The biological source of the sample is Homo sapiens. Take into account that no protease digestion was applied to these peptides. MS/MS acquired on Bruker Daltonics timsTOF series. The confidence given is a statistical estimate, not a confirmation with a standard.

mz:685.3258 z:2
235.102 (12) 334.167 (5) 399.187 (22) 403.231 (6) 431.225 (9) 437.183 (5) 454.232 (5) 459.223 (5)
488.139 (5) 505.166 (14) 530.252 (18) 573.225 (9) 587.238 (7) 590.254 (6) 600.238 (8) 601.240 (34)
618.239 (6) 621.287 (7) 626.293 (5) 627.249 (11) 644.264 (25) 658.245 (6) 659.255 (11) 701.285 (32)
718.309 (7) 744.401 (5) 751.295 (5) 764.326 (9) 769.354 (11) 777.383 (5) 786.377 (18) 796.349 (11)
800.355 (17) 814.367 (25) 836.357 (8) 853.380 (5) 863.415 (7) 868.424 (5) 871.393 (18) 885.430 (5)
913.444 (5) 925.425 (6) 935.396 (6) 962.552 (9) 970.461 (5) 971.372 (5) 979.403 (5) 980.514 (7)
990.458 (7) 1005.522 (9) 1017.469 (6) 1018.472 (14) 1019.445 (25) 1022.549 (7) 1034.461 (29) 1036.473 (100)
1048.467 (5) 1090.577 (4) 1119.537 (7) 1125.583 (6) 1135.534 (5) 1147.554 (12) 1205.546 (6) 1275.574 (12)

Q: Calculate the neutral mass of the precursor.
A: The value is 1368.637 Da, the product of (m/z − 1.00728) and 2.

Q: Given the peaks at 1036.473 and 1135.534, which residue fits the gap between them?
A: Observed difference: 99.061. Matching residue: valine (V). Residue mass: 99.068.

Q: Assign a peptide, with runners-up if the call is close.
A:
1. AYVPVSDMNGLGF	0.99

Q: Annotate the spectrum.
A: 235.102 -> b2, 334.167 -> b3, 399.187 -> internal PVSD, 403.231 -> a4, 431.225 -> b4, 621.287 -> y6-NH3, 644.264 -> internal PVSDMN, 863.415 -> b8, 1017.469 -> b10-NH3, 1018.472 -> y10-H2O, 1019.445 -> y10-NH3, 1034.461 -> b10, 1036.473 -> y10, 1119.537 -> a11, 1135.534 -> y11, 1147.554 -> b11

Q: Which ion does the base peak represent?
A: The identity of the m/z 1036.473 peak is y10: the last 10 residues (PVSDMNGLGF), charge 1+.

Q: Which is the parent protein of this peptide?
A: Filamin-B (FLNB, O75369), residues 1732 to 1744.

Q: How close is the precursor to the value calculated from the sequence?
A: theoretical_mz=685.3265; error=-1.0 ppm.